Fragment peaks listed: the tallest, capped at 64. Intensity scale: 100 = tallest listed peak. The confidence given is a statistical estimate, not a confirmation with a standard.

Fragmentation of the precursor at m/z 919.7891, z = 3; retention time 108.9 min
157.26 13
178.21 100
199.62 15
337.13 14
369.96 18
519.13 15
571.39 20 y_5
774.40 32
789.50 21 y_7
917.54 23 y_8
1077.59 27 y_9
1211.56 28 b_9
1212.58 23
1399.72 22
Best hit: FYK[GG]VMDALEPADWC[Carbamidomethyl]QFAALIVR, probability 0.60 / another sequence or form, probability 0.40

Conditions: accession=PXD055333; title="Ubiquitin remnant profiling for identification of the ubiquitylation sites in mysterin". The sample derives from Homo sapiens. Digestion: trypsin. Instrument and fragmentation method: Orbitrap Fusion Lumos, HCD.